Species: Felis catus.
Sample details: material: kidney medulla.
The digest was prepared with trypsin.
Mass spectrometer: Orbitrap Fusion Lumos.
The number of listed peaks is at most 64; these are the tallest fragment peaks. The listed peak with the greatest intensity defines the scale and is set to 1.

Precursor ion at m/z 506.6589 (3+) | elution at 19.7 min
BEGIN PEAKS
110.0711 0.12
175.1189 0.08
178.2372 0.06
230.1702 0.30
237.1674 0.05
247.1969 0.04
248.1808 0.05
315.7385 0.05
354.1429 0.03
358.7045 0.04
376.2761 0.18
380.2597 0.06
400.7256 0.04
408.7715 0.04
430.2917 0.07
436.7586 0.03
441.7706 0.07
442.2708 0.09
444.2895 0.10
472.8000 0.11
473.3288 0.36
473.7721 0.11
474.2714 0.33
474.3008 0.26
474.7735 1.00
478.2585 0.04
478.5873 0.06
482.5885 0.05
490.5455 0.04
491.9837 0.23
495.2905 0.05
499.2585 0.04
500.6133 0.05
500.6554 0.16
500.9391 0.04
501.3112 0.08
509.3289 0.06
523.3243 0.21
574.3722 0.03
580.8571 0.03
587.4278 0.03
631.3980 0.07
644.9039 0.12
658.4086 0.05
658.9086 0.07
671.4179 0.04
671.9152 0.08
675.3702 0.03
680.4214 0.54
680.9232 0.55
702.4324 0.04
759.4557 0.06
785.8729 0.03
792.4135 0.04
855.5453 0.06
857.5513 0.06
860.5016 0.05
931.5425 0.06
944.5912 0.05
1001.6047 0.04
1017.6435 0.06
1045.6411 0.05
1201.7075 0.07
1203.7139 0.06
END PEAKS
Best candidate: [TMT6plex]-K[TMT6plex]ATGAGTPK[TMT6plex] (confidence 0.99)
Chemical formula: C59[13C]12H123N14[15N]3O18; Monoisotopic mass: 1516.9546 Da; Precursor mass error: +0.2 ppm; Bond coverage: 8 of 8; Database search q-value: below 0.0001; Source protein: H15 domain-containing protein (H1-3, A0ABI7Y5R8)
Peak labels: 473.3288 -> y2; 230.1702 -> cleaved tag; 523.3243 -> b7++; 376.2761 -> y1; 500.6554 -> parent-H2O+++; 472.8000 -> b6++; 444.2895 -> b5++; 631.3980 -> y4; 759.4557 -> y6; 1017.6435 -> a7; 380.2597 -> b3++; 931.5425 -> y8; 944.5912 -> b6; 1045.6411 -> b7; 237.1674 -> y2++; 860.5016 -> y7; 408.7715 -> b4++; 702.4324 -> y5; 574.3722 -> y3; 587.4278 -> b1